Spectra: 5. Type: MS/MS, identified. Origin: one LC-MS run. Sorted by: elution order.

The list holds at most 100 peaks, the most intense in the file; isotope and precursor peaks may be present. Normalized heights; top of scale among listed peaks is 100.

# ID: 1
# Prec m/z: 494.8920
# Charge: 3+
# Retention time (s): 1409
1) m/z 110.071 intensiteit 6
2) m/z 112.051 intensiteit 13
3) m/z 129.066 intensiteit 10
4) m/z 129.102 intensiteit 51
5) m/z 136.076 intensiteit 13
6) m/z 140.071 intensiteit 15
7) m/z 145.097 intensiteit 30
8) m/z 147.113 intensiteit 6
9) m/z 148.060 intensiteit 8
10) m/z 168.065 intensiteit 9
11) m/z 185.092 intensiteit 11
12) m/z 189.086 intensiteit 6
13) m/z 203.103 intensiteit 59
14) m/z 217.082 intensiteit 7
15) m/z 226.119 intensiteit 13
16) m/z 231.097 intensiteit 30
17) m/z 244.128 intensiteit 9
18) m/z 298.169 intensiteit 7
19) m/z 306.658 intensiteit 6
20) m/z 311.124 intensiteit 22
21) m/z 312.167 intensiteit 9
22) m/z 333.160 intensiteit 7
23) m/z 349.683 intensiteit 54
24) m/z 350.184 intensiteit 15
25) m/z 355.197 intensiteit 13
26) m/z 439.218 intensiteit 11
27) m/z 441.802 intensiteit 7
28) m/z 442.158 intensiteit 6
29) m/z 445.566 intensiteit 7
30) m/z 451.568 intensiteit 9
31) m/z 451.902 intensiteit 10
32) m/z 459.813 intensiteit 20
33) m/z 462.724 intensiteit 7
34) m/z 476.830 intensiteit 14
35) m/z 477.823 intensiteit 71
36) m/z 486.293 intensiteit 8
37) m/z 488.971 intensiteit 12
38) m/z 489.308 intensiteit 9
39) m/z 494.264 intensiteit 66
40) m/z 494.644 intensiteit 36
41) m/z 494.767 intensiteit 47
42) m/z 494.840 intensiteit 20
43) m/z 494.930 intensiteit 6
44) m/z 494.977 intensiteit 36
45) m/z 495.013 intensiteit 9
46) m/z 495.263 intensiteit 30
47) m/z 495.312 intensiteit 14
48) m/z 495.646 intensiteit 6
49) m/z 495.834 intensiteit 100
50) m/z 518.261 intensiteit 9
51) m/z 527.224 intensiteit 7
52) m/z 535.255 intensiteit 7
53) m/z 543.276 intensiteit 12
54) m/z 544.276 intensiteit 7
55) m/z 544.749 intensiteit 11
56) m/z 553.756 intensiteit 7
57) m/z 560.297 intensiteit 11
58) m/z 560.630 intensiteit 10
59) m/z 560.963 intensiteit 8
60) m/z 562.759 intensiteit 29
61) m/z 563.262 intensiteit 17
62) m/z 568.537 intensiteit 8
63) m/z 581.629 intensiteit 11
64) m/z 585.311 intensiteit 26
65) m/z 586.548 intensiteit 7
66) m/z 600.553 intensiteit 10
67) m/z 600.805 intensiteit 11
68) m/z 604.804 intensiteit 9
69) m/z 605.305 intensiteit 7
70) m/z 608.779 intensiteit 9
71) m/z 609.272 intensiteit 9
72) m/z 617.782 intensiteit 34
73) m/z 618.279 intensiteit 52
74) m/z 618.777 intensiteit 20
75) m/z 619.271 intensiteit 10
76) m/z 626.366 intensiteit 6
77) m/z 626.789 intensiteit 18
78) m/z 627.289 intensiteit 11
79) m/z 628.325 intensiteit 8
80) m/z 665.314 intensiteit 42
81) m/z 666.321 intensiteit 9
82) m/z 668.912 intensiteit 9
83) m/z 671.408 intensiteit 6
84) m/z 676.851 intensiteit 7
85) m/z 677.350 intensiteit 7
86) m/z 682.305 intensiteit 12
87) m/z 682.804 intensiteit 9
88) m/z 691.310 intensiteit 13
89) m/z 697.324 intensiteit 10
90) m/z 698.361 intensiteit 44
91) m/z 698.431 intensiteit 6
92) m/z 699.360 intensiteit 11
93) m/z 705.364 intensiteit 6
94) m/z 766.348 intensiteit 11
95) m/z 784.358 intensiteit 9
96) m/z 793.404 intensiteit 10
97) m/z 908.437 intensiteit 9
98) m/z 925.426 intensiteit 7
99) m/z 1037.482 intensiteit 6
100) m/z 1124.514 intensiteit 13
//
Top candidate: TEQSEDKPEKYE
Certainty: near certain, 99%
From protein: Aquaporin-9 (AQP9, O43315)
Protein positions: 279-290
Annotation: immonium Y (136.08); y1+ (148.06); a2+ (203.10); b2+ (231.10); y2+ (311.12); y5++ (333.16); internal KPE (355.20); y3+ (439.22); internal PEKY (518.26); y9-H2O++ (553.76); y9++ (562.76); y9++ M+1 (563.26); y10-H2O++ (617.78); y10-NH3++ (618.28); y10-NH3++ M+1 (618.78); y10++ (626.79); y10++ M+1 (627.29); y5+ (665.31); y5+ M+1 (666.32); y11-H2O++ (682.31); y11-H2O++ M+1 (682.80); y11++ (691.31); y6+ (793.40); y7+ (908.44); y8+ (1037.48); y9+ (1124.51)

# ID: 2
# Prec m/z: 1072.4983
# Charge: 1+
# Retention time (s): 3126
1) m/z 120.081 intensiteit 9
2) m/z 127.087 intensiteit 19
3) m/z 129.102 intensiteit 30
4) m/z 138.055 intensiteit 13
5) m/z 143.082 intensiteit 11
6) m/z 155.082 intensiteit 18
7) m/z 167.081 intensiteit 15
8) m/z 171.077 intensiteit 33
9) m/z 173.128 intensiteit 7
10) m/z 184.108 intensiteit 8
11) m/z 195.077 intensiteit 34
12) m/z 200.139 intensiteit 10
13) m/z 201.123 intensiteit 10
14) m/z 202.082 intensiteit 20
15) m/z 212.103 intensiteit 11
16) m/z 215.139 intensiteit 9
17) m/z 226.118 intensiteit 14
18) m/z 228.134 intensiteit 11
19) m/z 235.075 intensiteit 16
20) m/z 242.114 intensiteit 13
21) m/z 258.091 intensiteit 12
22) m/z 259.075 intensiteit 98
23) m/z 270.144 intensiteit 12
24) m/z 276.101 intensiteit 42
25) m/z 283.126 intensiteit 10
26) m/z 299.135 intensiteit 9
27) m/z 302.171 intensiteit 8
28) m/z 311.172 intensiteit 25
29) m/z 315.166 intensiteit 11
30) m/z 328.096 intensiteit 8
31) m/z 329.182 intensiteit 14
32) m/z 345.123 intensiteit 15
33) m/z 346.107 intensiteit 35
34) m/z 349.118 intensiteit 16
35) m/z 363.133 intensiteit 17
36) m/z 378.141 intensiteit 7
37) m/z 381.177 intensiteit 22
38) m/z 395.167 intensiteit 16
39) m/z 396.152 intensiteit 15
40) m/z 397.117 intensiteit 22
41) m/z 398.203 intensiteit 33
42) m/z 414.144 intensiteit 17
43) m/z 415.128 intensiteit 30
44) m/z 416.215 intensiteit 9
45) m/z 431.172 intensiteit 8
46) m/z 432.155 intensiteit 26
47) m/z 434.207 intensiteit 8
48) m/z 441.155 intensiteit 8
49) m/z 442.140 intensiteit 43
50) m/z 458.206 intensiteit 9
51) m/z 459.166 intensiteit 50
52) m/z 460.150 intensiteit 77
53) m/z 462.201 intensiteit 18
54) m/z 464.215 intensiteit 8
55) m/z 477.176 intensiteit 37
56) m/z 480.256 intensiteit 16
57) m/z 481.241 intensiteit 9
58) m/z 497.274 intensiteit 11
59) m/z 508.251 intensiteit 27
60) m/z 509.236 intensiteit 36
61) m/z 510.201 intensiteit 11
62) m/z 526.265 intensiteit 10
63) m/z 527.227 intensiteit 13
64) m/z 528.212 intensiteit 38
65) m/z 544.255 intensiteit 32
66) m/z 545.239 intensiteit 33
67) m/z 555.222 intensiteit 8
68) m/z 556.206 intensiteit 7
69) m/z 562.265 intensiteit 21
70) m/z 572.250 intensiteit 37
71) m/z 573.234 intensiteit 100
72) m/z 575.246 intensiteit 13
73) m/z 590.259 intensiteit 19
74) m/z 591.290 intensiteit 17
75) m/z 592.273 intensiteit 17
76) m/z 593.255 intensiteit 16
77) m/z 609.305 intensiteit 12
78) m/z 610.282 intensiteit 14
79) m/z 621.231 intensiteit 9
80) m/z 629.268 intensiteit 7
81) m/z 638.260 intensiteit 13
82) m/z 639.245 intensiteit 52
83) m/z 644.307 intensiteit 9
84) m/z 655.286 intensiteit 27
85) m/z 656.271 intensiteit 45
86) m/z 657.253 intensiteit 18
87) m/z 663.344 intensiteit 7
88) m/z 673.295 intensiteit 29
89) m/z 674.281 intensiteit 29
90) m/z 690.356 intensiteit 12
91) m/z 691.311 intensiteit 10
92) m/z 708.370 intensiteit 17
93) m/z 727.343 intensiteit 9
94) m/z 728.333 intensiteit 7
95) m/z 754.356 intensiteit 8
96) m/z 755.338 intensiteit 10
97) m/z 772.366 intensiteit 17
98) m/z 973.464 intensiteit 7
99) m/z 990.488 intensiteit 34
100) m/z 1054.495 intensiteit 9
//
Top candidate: QM(+15.99)SNITVTY
Certainty: near certain, 99%
From protein: Small nuclear ribonucleoprotein Sm D3 (SNRPD3, P62318)
Protein positions: 42-50
Annotation: b2-CH4SO+ (212.10); b2+ (276.10); y2+ (283.13); b3-CH4SO+ (299.14); internal TVT (302.17); internal NIT-H2O (311.17); internal SNI (315.17); internal NIT (329.18); internal M(+15.99)SN (349.12); b3+ (363.13); internal SNIT (416.22); b4-H2O+ (459.17); b4-NH3+ (460.15); internal M(+15.99)SNI (462.20); b4+ (477.18); b5-CH4SO+ (526.27); a5+ (562.27); b5-H2O+ (572.25); b5-NH3+ (573.23); b5+ (590.26); b6-H2O+ (673.30); b6-NH3+ (674.28); b6+ (691.31); b7-H2O+ (772.37); parent-H2O+ (1054.50)

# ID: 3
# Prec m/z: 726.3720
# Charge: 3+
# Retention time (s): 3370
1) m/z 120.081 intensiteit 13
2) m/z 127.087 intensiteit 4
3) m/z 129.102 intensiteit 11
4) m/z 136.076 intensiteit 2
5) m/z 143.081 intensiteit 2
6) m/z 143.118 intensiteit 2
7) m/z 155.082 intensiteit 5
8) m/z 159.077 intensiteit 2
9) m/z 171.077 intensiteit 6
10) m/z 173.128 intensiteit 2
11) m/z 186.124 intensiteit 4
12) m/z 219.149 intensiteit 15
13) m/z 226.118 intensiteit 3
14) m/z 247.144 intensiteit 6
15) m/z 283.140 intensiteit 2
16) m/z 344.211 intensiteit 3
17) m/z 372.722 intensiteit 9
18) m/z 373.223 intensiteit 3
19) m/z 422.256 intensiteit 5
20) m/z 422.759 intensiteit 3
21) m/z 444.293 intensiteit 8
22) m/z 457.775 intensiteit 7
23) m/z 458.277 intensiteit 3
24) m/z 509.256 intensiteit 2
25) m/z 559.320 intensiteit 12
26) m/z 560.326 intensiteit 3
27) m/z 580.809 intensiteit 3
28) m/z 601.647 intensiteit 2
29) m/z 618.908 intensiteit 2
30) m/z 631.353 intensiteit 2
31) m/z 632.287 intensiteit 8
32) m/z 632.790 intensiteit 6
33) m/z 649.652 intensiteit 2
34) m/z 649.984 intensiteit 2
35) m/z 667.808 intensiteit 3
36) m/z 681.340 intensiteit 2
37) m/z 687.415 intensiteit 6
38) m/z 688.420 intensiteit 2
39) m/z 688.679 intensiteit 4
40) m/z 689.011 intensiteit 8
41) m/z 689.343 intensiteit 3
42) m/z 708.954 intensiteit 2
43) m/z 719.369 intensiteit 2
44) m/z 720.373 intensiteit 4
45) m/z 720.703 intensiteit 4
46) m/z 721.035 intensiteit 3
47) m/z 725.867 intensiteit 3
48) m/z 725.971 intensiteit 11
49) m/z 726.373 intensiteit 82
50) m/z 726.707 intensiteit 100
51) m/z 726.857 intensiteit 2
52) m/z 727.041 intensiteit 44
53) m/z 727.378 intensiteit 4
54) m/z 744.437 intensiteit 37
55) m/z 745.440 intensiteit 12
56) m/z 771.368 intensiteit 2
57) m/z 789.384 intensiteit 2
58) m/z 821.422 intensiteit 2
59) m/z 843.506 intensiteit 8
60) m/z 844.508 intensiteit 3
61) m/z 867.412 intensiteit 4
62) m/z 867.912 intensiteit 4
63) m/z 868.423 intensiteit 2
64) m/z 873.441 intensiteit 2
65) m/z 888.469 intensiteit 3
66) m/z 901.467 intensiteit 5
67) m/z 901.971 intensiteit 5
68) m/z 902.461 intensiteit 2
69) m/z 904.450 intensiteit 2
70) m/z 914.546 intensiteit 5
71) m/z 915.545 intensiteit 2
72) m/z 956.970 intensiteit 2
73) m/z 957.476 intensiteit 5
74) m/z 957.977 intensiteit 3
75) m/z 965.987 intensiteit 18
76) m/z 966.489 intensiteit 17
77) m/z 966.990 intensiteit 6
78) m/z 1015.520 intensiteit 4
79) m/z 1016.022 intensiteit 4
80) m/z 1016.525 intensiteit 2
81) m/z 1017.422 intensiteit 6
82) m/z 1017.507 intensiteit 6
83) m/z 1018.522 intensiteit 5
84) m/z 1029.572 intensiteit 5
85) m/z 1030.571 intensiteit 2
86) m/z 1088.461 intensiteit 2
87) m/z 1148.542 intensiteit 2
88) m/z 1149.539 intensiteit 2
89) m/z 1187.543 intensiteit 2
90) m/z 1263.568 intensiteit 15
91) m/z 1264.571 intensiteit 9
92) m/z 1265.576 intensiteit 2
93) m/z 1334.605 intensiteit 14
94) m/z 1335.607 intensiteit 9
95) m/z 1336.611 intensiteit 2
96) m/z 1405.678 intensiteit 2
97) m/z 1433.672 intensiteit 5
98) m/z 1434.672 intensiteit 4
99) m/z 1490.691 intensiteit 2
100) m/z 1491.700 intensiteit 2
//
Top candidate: FVEGAREVEMDAVGKDGRVI
Certainty: near certain, 99%
From protein: Carbamoyl-phosphate synthase [ammonia], mitochondrial (CPS1, P31327)
Protein positions: 1169-1188
Annotation: immonium F (120.08); internal GK (186.12); a2+ (219.15); b2+ (247.14); y6++ (344.21); y7++ (372.72); y7++ M+1 (373.22); y8++ (422.26); y8++ M+1 (422.76); y4+ (444.29); y9++ (457.78); y9++ M+1 (458.28); b9++ (509.26); y5+ (559.32); y5+ M+1 (560.33); y11++ (580.81); b11++ (632.29); b11++ M+1 (632.79); b12++ (667.81); y6+ (687.42); y6+ M+1 (688.42); parent-H2O+++ (720.37); parent-H2O+++ M+1 (720.70); parent-H2O+++ M+2 (721.04); parent+++ (726.37); parent+++ M+1 (726.71); parent+++ M+2 (727.04); parent+++ M+3 (727.38); y7+ (744.44); y7+ M+1 (745.44); b7+ (789.38); y8+ (843.51); y8+ M+1 (844.51); b16++ (867.41); b16++ M+1 (867.91); y17++ (901.47); y17++ M+1 (901.97); y9+ (914.55); y9+ M+1 (915.55); y18-NH3++ (957.48); y18-NH3++ M+1 (957.98); y18++ (965.99); y18++ M+1 (966.49); y18++ M+2 (966.99); y19++ (1015.52); y19++ M+1 (1016.02); y19++ M+2 (1016.53); b9+ (1017.51); y10+ (1029.57); y10+ M+1 (1030.57); b10+ (1148.54); b10+ M+1 (1149.54); b11+ (1263.57); b11+ M+1 (1264.57); b11+ M+2 (1265.58); b12+ (1334.61); b12+ M+1 (1335.61); b12+ M+2 (1336.61); a13+ (1405.68); b13+ (1433.67); b13+ M+1 (1434.67); b14+ (1490.69); b14+ M+1 (1491.70)

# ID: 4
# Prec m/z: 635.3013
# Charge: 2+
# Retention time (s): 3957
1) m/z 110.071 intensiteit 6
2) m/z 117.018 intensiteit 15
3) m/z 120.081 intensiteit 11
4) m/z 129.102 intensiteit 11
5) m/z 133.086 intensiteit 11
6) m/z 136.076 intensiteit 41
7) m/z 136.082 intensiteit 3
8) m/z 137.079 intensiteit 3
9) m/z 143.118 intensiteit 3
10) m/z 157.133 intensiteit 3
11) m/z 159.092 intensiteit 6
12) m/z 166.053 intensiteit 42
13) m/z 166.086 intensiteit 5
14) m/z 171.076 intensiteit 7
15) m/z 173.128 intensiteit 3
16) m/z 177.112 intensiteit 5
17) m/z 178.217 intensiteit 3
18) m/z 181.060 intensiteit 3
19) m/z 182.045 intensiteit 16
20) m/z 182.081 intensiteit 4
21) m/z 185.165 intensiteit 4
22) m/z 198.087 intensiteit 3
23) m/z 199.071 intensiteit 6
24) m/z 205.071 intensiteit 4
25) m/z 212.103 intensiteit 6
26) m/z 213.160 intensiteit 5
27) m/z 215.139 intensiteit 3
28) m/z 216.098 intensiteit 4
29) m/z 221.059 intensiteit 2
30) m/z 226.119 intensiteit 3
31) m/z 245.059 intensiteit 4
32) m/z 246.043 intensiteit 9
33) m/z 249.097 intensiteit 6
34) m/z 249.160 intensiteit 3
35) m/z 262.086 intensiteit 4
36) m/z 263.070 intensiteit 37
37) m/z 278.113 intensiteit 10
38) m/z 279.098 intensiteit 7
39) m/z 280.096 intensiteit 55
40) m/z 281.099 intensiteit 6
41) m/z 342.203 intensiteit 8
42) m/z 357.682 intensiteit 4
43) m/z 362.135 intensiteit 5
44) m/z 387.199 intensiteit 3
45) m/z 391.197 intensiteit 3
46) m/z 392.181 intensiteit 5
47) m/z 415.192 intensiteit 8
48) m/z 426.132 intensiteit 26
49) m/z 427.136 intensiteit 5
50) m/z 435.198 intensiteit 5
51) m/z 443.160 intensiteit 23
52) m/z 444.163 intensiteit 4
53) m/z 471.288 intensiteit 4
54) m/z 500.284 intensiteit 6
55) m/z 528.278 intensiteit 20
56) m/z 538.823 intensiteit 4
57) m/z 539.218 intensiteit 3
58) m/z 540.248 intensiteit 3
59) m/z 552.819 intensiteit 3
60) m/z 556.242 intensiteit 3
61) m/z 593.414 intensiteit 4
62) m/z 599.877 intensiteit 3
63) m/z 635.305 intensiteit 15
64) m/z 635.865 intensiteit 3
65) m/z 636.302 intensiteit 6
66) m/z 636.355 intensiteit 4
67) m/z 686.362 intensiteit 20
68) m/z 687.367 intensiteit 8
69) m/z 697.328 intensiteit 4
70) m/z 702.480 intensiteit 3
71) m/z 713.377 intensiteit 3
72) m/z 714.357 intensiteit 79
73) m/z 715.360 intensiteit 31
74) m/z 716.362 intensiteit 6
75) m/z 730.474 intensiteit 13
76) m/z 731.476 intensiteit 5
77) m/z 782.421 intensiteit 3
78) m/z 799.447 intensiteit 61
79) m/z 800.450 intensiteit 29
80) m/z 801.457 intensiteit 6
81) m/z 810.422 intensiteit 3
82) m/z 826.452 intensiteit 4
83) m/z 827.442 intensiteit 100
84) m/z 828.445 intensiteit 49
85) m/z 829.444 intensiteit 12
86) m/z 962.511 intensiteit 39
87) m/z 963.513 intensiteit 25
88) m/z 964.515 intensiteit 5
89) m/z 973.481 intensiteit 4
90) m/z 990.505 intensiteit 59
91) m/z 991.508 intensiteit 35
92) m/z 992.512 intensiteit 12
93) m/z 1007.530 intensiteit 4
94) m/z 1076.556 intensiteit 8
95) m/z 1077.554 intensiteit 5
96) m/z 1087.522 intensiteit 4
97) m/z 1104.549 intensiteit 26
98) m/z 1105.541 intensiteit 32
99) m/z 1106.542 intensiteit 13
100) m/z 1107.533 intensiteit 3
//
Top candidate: REELWIYNM(+15.99)
Certainty: near certain, 99%
From protein: Kelch domain-containing protein 2 (KLHDC2, Q9Y2U9)
Protein positions: 65-73
Annotation: immonium Y (136.08); immonium Y M+1 (137.08); immonium W (159.09); y1+ (166.05); y2-CH4SO+ (216.10); y2-H2O+ (262.09); y2-NH3+ (263.07); internal YN (278.11); y2+ (280.10); y2+ M+1 (281.10); b5++ (357.68); a3+ (387.20); internal IYN (391.20); b3+ (415.19); y3-NH3+ (426.13); y3-NH3+ M+1 (427.14); y3+ (443.16); y3+ M+1 (444.16); a4+ (500.28); b4+ (528.28); y4-NH3+ (539.22); y4+ (556.24); parent++ (635.31); a5+ (686.36); a5+ M+1 (687.37); b5-NH3+ (697.33); b5+ (714.36); b5+ M+1 (715.36); b5+ M+2 (716.36); a6+ (799.45); a6+ M+1 (800.45); a6+ M+2 (801.46); b6-NH3+ (810.42); b6+ (827.44); b6+ M+1 (828.45); b6+ M+2 (829.44); a7+ (962.51); a7+ M+1 (963.51); a7+ M+2 (964.52); b7-NH3+ (973.48); b7+ (990.51); b7+ M+1 (991.51); b7+ M+2 (992.51); a8+ (1076.56); a8+ M+1 (1077.55); b8-NH3+ (1087.52); b8+ (1104.55)

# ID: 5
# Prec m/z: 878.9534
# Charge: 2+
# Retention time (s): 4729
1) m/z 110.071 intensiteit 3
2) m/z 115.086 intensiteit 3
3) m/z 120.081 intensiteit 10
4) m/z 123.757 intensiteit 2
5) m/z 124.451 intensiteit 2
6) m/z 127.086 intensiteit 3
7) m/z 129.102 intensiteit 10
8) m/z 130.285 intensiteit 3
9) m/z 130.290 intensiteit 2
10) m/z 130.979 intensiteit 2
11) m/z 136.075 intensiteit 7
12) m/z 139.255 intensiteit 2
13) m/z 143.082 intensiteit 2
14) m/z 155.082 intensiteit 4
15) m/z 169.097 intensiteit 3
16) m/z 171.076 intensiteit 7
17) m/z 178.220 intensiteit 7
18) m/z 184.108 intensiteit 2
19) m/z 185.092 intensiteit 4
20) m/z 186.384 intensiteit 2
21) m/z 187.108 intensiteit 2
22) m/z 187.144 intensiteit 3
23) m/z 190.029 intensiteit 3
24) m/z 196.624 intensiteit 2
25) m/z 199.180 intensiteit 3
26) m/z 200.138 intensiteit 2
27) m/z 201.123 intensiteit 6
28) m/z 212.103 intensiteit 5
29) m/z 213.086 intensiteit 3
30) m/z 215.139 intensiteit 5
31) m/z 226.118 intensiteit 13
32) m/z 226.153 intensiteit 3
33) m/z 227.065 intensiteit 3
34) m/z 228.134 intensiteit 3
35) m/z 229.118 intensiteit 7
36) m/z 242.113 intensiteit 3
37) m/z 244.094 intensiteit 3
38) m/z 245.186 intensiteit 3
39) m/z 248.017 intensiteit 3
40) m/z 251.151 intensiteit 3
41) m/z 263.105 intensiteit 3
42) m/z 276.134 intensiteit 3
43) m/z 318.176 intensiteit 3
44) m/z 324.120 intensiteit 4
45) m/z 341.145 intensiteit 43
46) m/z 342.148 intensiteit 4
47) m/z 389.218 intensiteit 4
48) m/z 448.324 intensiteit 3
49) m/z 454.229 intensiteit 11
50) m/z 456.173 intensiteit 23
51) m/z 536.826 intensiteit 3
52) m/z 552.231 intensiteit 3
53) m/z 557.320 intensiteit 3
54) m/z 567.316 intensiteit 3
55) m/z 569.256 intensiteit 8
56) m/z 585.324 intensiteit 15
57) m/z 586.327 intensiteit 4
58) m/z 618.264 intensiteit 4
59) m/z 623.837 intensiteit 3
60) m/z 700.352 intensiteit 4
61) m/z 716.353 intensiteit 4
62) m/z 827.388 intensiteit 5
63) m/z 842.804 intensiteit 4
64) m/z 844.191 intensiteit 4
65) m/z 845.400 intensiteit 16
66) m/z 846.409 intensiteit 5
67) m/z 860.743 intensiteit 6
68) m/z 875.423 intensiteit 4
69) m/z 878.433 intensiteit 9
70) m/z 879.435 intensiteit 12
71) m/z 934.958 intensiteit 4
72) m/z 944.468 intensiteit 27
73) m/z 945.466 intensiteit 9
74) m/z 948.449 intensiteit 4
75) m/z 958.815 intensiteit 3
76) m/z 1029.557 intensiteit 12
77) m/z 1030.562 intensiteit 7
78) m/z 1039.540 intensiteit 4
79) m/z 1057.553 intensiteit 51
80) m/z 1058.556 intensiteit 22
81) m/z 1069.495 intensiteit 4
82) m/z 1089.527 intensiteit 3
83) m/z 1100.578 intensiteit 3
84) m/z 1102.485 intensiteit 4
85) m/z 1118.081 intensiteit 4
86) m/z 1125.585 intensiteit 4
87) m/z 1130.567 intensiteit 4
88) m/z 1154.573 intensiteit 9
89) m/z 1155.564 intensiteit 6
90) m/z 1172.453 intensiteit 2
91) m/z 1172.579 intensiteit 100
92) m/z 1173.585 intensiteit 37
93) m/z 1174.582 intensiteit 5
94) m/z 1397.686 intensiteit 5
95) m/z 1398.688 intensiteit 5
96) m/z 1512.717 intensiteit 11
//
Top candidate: ESIRETEVIDPQDLL
Certainty: near certain, 99%
From protein: Syndecan-4 (SDC4, P31431)
Protein positions: 19-33
Annotation: internal DP-CO (185.09); internal SI (201.12); internal DP (213.09); internal PQ (226.12); internal EV (229.12); internal QD (244.09); y2+ (245.19); internal DPQ (341.15); internal DPQ M+1 (342.15); internal IDPQ (454.23); internal DPQD (456.17); y5-H2O+ (567.32); y5+ (585.32); y5+ M+1 (586.33); y6+ (700.35); b6+ (716.35); b7-H2O+ (827.39); b7+ (845.40); b7+ M+1 (846.41); b8+ (944.47); b8+ M+1 (945.47); a9+ (1029.56); a9+ M+1 (1030.56); b9-H2O+ (1039.54); b9+ (1057.55); b9+ M+1 (1058.56); b10-H2O+ (1154.57); b10+ (1172.58); b10+ M+1 (1173.59); b10+ M+2 (1174.58); b12+ (1397.69); b12+ M+1 (1398.69); b13+ (1512.72)

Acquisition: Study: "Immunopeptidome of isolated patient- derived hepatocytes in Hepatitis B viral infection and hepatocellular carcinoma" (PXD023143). Sample from Homo sapiens. The peptides under study were measured in the absence of a protease digestion step. Fragment spectra were generated by HCD and measured on Orbitrap Fusion Lumos.